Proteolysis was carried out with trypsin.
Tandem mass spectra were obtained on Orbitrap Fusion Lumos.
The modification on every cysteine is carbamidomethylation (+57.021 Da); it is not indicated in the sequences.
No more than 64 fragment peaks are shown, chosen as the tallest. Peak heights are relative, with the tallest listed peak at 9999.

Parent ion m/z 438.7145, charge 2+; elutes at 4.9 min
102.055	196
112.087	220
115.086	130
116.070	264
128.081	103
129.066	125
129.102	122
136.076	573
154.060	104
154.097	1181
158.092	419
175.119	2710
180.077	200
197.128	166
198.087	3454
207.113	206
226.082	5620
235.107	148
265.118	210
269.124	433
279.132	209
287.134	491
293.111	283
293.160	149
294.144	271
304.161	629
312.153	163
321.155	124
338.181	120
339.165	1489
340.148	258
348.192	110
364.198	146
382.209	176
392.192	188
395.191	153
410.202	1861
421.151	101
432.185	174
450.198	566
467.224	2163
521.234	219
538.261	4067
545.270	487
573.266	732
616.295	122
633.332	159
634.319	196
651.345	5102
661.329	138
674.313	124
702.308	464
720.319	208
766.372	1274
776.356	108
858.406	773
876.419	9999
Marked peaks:
175.119,y1 +R
338.181,y2 +Y
538.261,y4 +EA
651.345,y5 +L
226.082,b2 +[Gln->pyro-Glu]-QN
339.165,b3 +L
702.308,b6 +EAY
158.092,y1-17
392.192,y3-17
633.332,y5-18
634.319,y5-17
321.155,b3-18
450.198,b4-18
521.234,b5-18
198.087,a2
674.313,a6
876.419,prec
207.113,int(AY-28)
235.107,int(AY)
102.055,Imm-E
112.087,Imm-R-17
136.076,Imm-Y
Proposed sequence: [Gln->pyro-Glu]-QNLEAYR
Confidence: 0.80
Competing matches: [Gln->pyro-Glu]-QNLAEYR - 0.10
The peaks leave doubt about the order of one residue pair.
Precursor neutral mass: 875.414 Da